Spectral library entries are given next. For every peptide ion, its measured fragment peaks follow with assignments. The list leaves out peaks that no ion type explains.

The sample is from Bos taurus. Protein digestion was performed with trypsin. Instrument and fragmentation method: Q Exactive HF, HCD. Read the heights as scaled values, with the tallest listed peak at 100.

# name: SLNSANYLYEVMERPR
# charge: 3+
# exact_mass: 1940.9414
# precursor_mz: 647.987
#m/z, rel. int. (%), assignment
136.076, 23, immonium Y
173.128, 100, a2
174.087, 5, internal-NS-CO
175.118, 9, y1
201.123, 24, b2
202.082, 6, internal-NS
272.172, 33, y2
273.121, 11, internal-NSA
428.275, 6, y3
540.270, 8, y8++
596.809, 7, y9++
671.327, 5, y5-NH3
678.341, 14, y10++
688.360, 4, y5
726.854, 3, y11-NH3++
727.350, 4, y11-NH3++ 13C
735.363, 19, y11++
770.882, 17, y12++
787.414, 10, y6
814.396, 27, y13++
862.420, 4, y14-H2O++
862.906, 17, y14-NH3++
871.421, 57, y14++
899.435, 7, y7-NH3
916.466, 5, y7
1062.504, 10, y8-NH3
1079.524, 7, y8
Estimated confidence: 0.99

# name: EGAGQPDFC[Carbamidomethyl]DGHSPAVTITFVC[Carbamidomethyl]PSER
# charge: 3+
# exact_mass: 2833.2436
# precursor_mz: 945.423
#m/z, rel. int. (%), assignment
110.071, 35, immonium H
120.080, 40, immonium F
175.119, 63, y1
186.088, 32, internal-GAG
187.072, 42, b2
240.098, 20, b3-H2O
297.118, 28, b4-H2O
443.190, 21, b5
488.248, 31, y4
648.278, 32, y5
747.348, 36, y6
879.438, 24, y16++
894.417, 43, y7
995.461, 90, y8
1108.548, 31, y9
1196.543, 100, y21++
1209.585, 64, y10
1476.744, 62, y13
1563.794, 29, y14
Estimated confidence: 0.99

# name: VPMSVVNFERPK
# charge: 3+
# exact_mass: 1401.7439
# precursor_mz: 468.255
#m/z, rel. int. (%), assignment
120.081, 83, immonium F
129.102, 67, y1-H2O
130.085, 31, y1-NH3
147.112, 47, y1
169.133, 34, a2
197.130, 44, b2
316.131, 43, internal-PMS
318.145, 22, internal-MSV
387.201, 22, y6-NH3++
397.190, 46, b4-H2O
400.264, 33, y3
415.201, 56, b4
445.245, 20, y7++
514.268, 27, b5
529.307, 66, y4
538.296, 23, y9++
628.313, 24, internal-PMSVVN
652.340, 22, y11++
676.375, 87, y5
790.416, 100, y6
872.461, 24, y7-NH3
889.489, 63, y7
1075.588, 54, y9
Estimated confidence: 0.99